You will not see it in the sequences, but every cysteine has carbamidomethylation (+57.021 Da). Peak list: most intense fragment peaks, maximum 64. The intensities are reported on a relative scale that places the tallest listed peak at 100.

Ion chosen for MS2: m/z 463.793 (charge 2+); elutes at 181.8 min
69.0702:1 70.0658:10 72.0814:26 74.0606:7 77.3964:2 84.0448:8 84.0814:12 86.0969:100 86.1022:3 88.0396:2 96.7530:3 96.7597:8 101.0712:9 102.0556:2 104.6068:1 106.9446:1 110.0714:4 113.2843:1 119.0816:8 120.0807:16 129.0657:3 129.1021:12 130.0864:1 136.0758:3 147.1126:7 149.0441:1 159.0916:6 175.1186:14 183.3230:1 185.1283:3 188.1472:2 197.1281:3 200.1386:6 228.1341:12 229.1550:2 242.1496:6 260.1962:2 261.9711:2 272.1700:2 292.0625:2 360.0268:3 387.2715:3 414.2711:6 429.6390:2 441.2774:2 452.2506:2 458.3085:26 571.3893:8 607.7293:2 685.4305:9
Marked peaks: 175.12 -> y1; 387.27 -> y3; 458.31 -> y4; 571.39 -> y5; 685.43 -> y6; 129.07 -> b2; 242.15 -> b3; 441.28 -> y4-NH3; 452.25 -> b5-NH3; 101.07 -> a2; 185.13 -> internal-AL; 200.14 -> internal-LN-CO; 228.13 -> internal-LN; 72.08 -> V immonium; 86.10 -> L/I immonium
Call: GALNIALVR
Assignment confidence: high, 99%
Theoretical neutral mass: 925.5709 Da; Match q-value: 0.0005; From protein: Importin N-terminal domain-containing protein (TRIADDRAFT_18952, B3RLJ6); Position in protein: 165-173; Observed mass: 925.571 Da; Residues the ladder does not order: G1-A2, L7-V8

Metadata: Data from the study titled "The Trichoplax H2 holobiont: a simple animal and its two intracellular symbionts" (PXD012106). The sample comes from Trichoplax sp. H2. Experimental condition: material: whole animals. Protease: trypsin. The instrument in this experiment was Q Exactive; ions were fragmented by HCD.